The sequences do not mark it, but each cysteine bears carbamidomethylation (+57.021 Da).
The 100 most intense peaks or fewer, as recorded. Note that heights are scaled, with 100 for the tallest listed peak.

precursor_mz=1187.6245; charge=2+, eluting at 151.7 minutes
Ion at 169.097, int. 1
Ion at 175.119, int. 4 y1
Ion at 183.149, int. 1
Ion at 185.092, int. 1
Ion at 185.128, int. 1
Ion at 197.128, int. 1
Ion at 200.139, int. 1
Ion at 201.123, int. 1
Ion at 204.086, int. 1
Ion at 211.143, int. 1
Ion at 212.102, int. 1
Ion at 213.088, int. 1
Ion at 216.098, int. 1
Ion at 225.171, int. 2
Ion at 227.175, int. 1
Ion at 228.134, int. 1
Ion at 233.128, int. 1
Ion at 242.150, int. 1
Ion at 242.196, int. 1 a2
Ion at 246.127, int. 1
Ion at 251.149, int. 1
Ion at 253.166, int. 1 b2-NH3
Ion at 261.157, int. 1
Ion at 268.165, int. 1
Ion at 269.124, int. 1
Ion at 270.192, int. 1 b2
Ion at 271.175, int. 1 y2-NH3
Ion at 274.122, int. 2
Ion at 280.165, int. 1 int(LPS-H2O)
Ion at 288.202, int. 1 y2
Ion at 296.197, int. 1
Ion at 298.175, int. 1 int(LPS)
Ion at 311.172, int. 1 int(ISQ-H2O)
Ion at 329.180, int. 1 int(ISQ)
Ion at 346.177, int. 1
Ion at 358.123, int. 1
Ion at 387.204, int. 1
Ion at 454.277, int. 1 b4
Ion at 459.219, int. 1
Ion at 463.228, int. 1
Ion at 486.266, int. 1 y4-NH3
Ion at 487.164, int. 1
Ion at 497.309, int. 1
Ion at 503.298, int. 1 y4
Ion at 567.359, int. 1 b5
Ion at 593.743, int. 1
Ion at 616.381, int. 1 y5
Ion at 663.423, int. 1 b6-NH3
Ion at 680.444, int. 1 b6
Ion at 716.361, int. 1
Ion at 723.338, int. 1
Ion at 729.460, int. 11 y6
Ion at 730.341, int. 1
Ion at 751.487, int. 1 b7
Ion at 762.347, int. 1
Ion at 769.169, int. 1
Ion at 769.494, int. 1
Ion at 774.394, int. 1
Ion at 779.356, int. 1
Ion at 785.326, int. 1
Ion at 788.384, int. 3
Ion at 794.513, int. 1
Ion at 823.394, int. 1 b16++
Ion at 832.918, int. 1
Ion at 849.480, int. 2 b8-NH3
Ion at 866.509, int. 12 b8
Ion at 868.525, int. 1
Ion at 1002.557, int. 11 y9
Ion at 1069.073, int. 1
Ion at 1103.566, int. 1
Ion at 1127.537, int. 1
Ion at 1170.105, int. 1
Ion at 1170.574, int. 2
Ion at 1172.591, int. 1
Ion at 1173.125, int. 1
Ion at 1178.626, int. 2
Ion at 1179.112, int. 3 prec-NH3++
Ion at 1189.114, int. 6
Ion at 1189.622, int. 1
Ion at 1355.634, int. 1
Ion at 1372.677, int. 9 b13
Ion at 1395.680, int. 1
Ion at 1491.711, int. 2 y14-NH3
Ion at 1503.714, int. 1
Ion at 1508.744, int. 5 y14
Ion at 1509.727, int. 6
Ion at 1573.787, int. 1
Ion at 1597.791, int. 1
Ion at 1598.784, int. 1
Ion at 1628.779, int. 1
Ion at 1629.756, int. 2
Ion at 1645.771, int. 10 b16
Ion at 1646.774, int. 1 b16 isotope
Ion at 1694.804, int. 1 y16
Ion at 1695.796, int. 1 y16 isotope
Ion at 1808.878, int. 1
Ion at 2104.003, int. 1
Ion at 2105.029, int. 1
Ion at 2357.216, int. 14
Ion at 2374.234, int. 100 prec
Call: RLPSIIADNGGYDSADLISQLR (0.60); else something unlisted (0.40)

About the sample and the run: Sample from Schistosoma mansoni. Experimental condition: material: male head; time: adult, 45 days after mouse infection; sex: male. The sample was digested using trypsin.